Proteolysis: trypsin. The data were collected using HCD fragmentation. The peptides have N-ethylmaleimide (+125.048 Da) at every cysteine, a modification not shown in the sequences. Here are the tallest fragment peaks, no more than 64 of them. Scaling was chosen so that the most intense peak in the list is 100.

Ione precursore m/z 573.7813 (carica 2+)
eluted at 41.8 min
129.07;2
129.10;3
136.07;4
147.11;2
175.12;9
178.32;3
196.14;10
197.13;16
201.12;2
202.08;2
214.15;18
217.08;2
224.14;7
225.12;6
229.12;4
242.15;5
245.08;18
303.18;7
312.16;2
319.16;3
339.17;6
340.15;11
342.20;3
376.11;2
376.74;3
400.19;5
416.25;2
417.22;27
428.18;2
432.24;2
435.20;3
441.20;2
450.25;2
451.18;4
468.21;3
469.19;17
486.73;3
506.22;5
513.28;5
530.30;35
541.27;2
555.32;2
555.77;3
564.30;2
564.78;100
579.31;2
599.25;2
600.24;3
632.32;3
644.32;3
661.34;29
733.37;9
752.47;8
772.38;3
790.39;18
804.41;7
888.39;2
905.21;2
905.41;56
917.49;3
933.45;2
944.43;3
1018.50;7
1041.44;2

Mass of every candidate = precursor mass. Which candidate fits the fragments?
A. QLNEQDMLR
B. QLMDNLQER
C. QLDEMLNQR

C

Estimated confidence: firm
Assigned peaks:
- y1, 175.12
- int LD-CO, 201.12
- a2, 214.15
- int DE-CO, 217.08
- b2-H2O, 224.14
- b2-NH3, 225.12
- int LD, 229.12
- b2, 242.15
- int DE, 245.08
- y2, 303.18
- b3-H2O, 339.17
- b3-NH3, 340.15
- int DEM, 376.11
- y3-NH3, 400.19
- y3, 417.22
- b4-H2O, 468.21
- b4-NH3, 469.19
- y4-NH3, 513.28
- y4, 530.30
- precursor-H2O^2, 564.78
- b5-H2O, 599.25
- b5-NH3, 600.24
- y5-NH3, 644.32
- y5, 661.34
- y6-H2O, 772.38
- y6, 790.39
- y7-NH3, 888.39
- y7, 905.41
- y8, 1018.50